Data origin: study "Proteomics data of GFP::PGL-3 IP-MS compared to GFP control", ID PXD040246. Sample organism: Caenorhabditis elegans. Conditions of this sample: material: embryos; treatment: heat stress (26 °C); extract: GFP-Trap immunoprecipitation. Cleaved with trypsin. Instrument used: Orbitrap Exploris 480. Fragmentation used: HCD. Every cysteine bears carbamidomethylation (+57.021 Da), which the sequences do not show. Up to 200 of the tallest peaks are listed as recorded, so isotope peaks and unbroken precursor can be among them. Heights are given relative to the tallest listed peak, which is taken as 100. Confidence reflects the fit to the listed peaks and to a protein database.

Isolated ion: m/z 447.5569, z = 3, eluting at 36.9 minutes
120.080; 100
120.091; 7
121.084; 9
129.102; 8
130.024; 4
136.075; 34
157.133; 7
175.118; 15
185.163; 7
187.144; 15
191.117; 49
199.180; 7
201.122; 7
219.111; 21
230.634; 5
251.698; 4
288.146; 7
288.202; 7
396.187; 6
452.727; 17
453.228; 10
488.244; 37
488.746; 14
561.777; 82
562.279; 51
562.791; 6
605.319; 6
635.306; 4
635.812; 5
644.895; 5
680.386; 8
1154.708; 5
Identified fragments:
120.080 imm. F
121.084 imm. F isotope
175.118 y1
191.117 a2
219.111 b2
230.634 y3(2+)
288.146 y4(2+)
396.187 y6(2+)
452.727 y7(2+)
453.228 y7(2+) isotope
488.244 y8(2+)
488.746 y8(2+) isotope
561.777 y9(2+)
562.279 y9(2+) isotope
635.306 y10(2+)
635.812 y10(2+) isotope
Peptide call: AFFALTDDERR
Posterior probability: 99%
Modifications: none; Molecular formula: C59H89N17O19; Theoretical neutral mass: 1339.6521 Da; Cleavages seen: 8 of 10; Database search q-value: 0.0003; Protein: HECT domain-containing protein (herc-1, Q9BL11); Protein's organism: Caenorhabditis elegans; Measured neutral mass: 1339.649 Da; Stretches of unproven order: T6-D7, E9-R10